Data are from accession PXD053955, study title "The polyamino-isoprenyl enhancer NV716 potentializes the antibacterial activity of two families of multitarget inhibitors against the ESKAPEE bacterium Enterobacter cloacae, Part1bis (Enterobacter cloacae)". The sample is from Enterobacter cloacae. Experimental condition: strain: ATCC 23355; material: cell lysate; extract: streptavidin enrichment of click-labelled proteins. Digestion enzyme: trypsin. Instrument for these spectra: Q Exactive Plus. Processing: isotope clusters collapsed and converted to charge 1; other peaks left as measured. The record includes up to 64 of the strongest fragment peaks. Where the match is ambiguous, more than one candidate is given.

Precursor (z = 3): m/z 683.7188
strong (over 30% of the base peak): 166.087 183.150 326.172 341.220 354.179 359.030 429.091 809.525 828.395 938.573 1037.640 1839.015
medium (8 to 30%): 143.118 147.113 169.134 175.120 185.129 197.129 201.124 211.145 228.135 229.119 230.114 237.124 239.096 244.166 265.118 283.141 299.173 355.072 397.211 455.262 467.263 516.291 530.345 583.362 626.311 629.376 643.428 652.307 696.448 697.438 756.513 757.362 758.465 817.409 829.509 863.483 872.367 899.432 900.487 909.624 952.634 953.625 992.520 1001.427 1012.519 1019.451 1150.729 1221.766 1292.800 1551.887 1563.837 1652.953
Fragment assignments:
| m/z | ion |
|---|---|
| 147.113 | y1 |
| 244.166 | y2 |
| 341.220 | y3 |
| 455.262 | y4 |
| 228.135 | y4++ |
| 583.362 | y5 |
| 696.448 | y6 |
| 809.525 | y7 |
| 938.573 | y8 |
| 1037.640 | y9 |
| 1150.729 | y10 |
| 1221.766 | y11 |
| 1292.800 | y12 |
| 1551.887 | y14 |
| 1652.953 | y15 |
| 1839.015 | y17 |
| 211.145 | b2 |
| 326.172 | b3 |
| 397.211 | b4 |
| 626.311 | b6 |
| 757.362 | b7 |
| 828.395 | b8 |
| 899.432 | b9 |
| 1012.519 | b10 |
| 183.150 | a2 |
| 185.129 | internal AL |
| 201.124 | internal LD-CO |
| 229.119 | internal LD |
| 230.114 | internal TQ |
Putative peptide: PLDATQMAALVELLKNPPK (0.99)
Modified residues: none | Molecular formula: C92H157N23O27S | Theoretical neutral mass: 2048.1340 Da | Explained intensity: 56% | Cleavages seen: 17 of 18 | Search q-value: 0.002 | Order taken from the database: P1-L2